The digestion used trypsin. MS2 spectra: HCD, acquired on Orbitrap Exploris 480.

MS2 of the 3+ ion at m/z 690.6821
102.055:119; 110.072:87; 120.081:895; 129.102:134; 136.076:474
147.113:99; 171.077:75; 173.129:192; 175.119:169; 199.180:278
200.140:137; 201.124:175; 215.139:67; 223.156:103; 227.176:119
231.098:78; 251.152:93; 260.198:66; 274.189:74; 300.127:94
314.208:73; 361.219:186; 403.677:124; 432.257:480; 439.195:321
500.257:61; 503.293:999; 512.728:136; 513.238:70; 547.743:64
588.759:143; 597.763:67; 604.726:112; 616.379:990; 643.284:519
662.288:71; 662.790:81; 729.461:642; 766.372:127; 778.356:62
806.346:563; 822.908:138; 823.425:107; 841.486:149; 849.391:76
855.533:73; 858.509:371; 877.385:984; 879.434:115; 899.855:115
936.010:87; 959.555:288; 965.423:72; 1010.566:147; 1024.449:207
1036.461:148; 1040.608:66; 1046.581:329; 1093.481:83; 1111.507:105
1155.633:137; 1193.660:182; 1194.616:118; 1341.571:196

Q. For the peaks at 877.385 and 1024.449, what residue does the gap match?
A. The gap equals 147.064 and corresponds to phenylalanine (F), which has a residue mass of 147.068.

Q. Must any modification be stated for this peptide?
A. Negative.

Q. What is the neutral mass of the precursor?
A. The m/z less the proton mass (1.00728), all multiplied by 3, is 2069.024 Da.

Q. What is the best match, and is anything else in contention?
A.
- HIYDNYAFSTEILAASVR: 99%

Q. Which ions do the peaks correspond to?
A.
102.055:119 imm(E); 110.072:87 imm(H); 120.081:895 imm(F); 129.102:134 unknown; 136.076:474 imm(Y)
147.113:99 unknown; 171.077:75 unknown; 173.129:192 unknown; 175.119:169 y1+; 199.180:278 internal-IL-CO
200.140:137 unknown; 201.124:175 unknown; 215.139:67 unknown; 223.156:103 a2+; 227.176:119 internal-IL
231.098:78 internal-TE; 251.152:93 b2+; 260.198:66 unknown; 274.189:74 y2+; 300.127:94 unknown
314.208:73 unknown; 361.219:186 y3+; 403.677:124 b6++; 432.257:480 y4+; 439.195:321 b7++
500.257:61 unknown; 503.293:999 y5+; 512.728:136 b8++; 513.238:70 unknown; 547.743:64 b9-NH3++
588.759:143 unknown; 597.763:67 b10-H2O++; 604.726:112 unknown; 616.379:990 y6+; 643.284:519 b5+
662.288:71 b11-H2O++; 662.790:81 b11-NH3++; 729.461:642 y7+; 766.372:127 unknown; 778.356:62 a6+
806.346:563 b6+; 822.908:138 unknown; 823.425:107 unknown; 841.486:149 y8-NH3+; 849.391:76 a7+
855.533:73 unknown; 858.509:371 y8+; 877.385:984 b7+; 879.434:115 unknown; 899.855:115 unknown
936.010:87 unknown; 959.555:288 y9+; 965.423:72 unknown; 1010.566:147 unknown; 1024.449:207 b8+
1036.461:148 unknown; 1040.608:66 unknown; 1046.581:329 y10+; 1093.481:83 b9-H2O+; 1111.507:105 unknown
1155.633:137 unknown; 1193.660:182 y11+; 1194.616:118 unknown; 1341.571:196 b11+

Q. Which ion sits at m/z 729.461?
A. m/z 729.461 is assigned as y7+, that is, the last 7 residues (ILAASVR), charge 1+.

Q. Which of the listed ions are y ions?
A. y1, y2, y3, y4, y5, y6, y7, y8, y9, y10 and y11.

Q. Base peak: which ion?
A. The ion y5+ accounts for m/z 503.293: the last 5 residues (AASVR), charge 1+.